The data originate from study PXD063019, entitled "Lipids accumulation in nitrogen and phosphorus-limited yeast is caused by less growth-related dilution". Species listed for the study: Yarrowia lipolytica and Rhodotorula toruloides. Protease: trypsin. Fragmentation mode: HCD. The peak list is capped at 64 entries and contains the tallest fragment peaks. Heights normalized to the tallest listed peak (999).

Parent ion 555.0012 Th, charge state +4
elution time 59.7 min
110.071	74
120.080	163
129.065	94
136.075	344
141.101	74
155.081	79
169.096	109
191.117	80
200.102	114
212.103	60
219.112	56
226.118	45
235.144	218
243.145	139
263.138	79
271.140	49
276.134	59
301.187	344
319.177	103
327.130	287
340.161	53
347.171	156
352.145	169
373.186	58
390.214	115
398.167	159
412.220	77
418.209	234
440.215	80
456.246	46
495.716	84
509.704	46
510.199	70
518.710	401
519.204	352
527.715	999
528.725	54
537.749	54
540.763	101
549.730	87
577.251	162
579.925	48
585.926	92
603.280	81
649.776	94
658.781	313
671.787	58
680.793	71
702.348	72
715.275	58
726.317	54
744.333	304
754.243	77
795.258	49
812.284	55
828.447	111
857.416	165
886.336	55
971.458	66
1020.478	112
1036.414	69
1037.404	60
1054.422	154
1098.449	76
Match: AGAFAPNDIYVPAGNTGM(ox)EPGK with an aluminium ion in place of three protons (+23.958 Da); the site is not settled - uncertain, 40% or something else - uncertain, 60%
Fragment annotation:
imm(Y): 136.075
y3: 301.187
b8: 744.333
int. PND: 327.130
b5: 418.209
b9: 857.416
imm(F): 120.080
int. APND: 398.167
b4: 347.171
a5: 390.214
b3: 200.102
b10: 1020.478
a4: 319.177
b2: 129.065
y11²⁺: 549.730
int. PNDIY: 603.280
int. PNDI: 440.215
y11: 1098.449
int. PNDIYV: 702.348
y13²⁺: 680.793
int. GAF: 276.134
y13-H2O²⁺: 671.787
b8-H2O: 726.317
int. PAGN: 340.161
int. PAG: 226.118